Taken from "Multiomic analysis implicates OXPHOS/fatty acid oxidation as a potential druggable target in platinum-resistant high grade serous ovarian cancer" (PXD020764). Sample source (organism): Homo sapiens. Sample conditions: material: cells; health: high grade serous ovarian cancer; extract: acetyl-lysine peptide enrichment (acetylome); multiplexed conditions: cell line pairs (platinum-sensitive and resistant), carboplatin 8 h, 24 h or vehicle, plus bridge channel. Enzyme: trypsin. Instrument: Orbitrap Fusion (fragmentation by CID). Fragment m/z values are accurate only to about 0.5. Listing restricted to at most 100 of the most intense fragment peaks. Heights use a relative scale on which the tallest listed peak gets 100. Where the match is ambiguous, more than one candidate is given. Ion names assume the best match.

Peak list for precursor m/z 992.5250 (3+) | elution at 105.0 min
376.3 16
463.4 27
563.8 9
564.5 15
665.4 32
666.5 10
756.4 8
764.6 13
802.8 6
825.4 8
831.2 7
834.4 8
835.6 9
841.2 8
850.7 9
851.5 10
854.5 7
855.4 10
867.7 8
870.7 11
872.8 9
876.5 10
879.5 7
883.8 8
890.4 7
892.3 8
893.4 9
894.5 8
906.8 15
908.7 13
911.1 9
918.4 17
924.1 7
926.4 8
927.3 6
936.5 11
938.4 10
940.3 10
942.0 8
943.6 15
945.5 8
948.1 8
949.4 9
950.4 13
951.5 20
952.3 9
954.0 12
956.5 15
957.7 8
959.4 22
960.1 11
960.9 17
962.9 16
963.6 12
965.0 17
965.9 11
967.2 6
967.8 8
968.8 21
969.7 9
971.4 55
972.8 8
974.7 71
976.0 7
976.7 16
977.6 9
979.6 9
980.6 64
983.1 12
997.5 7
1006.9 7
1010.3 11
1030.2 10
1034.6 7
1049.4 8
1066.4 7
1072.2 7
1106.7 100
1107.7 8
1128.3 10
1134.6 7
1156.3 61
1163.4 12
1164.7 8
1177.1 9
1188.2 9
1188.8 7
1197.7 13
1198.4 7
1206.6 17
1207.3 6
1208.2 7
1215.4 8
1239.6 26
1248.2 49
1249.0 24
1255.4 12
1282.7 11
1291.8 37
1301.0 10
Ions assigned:
mz,ion
376.3,y(1)
463.4,y(2)
564.5,y(3)
665.4,y(4)
764.6,y(5)
835.6,y(6)
1034.6,y(8)
918.4,y(15)++
954.0,y(16)++
1239.6,b(9)
850.7,b(13)++
971.4,b(15)++
1006.9,b(16)++
1106.7,b(18)++
1156.3,b(19)++
1206.6,b(20)++
1301.0,b(22)++
1248.2,b(21)-H2O++
1291.8,b(22)-H2O++
666.5,y(4) isotope
Possible peptides: {"[TMT6plex]-VAPSK[Acetyl]WEAVDESELEAQAVTTSK[TMT6plex]": "99%"}
Molecular formula: C125[13C]8H213N29[15N]2O45; Error: -0.3 ppm; Explained intensity: 37%; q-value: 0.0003; From protein: U2 snRNP-associated SURP motif-containing protein (U2SURP, O15042); Species: Homo sapiens; Neutral mass: 2974.553 Da